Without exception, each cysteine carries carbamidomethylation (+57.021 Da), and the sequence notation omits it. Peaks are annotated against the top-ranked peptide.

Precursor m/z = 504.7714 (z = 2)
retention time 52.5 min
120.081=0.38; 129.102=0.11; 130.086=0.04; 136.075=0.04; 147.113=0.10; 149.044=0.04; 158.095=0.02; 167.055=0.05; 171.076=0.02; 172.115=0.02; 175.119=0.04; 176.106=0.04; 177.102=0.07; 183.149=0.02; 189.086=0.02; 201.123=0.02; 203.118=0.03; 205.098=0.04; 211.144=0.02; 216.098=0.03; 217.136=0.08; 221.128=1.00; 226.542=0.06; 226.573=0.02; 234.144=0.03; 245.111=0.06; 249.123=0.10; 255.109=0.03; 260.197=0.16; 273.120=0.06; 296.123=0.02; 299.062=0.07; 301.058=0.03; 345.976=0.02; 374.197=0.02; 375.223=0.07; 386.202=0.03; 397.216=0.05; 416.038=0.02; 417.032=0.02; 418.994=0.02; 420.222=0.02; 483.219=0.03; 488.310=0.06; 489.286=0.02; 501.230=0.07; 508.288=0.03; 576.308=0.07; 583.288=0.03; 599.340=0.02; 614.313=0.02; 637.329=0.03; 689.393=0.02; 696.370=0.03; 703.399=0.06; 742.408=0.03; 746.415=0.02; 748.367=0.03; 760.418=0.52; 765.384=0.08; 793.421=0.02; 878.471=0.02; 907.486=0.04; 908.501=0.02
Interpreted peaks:
m/z 120.081: imm F
m/z 129.102: y1-H2O
m/z 130.086: y1-NH3
m/z 147.113: y1
m/z 177.102: internal FG-CO
m/z 205.098: internal FG
m/z 216.098: internal SQ
m/z 221.128: a2
m/z 249.123: b2
m/z 255.109: internal GSQ-H2O
m/z 260.197: y2
m/z 273.120: internal GSQ
m/z 375.223: y3
m/z 386.202: internal GSQL
m/z 488.310: y4
m/z 599.340: y5-NH3
m/z 703.399: y6
m/z 742.408: y7-H2O
m/z 760.418: y7
m/z 907.486: y8
Proposed sequence: TFGSQLDLK
Posterior probability: 99%
Competing matches: nothing close
Modified residues: none; Calculated monoisotopic mass: 1007.5288 Da; Precursor error: -0.5 ppm; Explained intensity: 67%; Backbone bonds with an ion: 7 of 8; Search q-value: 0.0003; Protein's organism: Fervidobacterium changbaicum; Observed mass: 1007.528 Da; Peptide ends: one end was not made by the enzyme

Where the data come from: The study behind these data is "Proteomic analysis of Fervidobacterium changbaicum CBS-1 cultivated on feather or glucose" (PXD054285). The sample was obtained from Fervidobacterium changbaicum. Conditions of this sample: strain: CBS-1; genome: CP026721. The digestion used trypsin. Instrument = Orbitrap Exploris 480.